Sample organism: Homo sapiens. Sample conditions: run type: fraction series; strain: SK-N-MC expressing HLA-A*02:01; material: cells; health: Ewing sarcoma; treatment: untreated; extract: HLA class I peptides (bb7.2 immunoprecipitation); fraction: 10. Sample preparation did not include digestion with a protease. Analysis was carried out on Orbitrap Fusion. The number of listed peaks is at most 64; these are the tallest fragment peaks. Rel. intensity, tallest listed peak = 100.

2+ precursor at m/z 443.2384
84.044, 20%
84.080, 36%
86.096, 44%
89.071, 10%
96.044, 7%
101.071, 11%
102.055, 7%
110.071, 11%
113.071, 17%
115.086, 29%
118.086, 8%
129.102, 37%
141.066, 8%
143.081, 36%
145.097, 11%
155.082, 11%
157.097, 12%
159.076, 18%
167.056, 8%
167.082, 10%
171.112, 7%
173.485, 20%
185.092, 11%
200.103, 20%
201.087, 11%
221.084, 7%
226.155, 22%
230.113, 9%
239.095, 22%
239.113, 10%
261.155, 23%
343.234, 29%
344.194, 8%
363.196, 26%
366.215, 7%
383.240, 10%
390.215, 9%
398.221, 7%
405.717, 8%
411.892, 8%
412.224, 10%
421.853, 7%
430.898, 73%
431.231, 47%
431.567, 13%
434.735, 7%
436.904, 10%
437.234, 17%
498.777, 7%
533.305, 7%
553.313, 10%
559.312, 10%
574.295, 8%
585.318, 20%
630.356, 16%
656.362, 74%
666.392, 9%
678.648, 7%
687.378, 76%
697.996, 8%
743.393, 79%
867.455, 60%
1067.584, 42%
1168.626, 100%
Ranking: {"AASPSEPKV": "95%"}
Calculated mass: 884.4603 Da
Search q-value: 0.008
Protein match: Myocardin-related transcription factor B (MRTFB, Q9ULH7)
Location: 198-206
Species: Homo sapiens
Neutral mass: 884.462 Da
Residues the ladder does not order: S5-E6, P7-K8
Fragment annotation: y7 (743.39), y6 (656.36), b2 (143.08), immonium K-NH3 (84.08), a2 (115.09), y3 (343.23), y7-H2O++ (363.20), immonium E-H2O (84.04), y5 (559.31), b3 (230.11), y1 (118.09), immonium E (102.06)